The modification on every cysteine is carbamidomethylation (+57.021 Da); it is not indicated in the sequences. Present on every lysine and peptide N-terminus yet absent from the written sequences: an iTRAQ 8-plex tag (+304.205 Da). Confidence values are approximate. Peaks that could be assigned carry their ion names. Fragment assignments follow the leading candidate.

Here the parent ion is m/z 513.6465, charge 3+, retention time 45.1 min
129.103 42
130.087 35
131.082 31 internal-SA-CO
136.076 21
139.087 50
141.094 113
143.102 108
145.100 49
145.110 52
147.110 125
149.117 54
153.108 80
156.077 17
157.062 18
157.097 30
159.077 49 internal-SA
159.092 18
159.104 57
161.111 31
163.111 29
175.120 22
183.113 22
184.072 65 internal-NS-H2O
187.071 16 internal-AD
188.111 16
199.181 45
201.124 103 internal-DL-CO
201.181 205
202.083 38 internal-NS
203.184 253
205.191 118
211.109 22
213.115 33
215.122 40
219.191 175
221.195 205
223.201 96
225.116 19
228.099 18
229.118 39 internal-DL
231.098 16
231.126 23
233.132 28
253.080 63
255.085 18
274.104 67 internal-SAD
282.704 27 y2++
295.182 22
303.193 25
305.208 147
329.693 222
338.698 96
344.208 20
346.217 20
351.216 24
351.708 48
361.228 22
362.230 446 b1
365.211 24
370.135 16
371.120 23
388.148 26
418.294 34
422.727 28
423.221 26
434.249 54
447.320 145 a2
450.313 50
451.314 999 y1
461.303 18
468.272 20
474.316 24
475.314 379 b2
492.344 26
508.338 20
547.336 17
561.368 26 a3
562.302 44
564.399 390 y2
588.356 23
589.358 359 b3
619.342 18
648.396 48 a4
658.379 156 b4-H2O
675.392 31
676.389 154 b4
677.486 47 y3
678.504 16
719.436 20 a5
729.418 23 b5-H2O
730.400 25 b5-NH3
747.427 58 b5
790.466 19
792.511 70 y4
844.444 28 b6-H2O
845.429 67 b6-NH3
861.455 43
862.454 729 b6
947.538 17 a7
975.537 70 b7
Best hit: GLNSADLLK
Probability correct: 99%
Elemental formula: C54[13C]14H119N17[15N]2O20 | Monoisotopic mass: 1537.9289 Da | Precursor mass error: -7.3 ppm | Intensity explained: 56% | Cleavages seen: 8 of 8 | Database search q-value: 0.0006 | Observed mass: 1537.918 Da | Cleavage: one end was not made by the enzyme

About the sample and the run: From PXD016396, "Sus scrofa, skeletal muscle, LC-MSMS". Organism of origin: Sus scrofa domesticus. The sample: run type: fraction series; strain: Duroc x Landrace x Large White crossbred; material: longissimus dorsi skeletal muscle; multiplexed diets: control (1.31% lysine), lysine deficiency (0.83% lysine), lysine rescue, pooled reference; fraction: 14. Peptides were generated by digestion with trypsin. The instrument in this experiment was Orbitrap Fusion; ions were fragmented by HCD.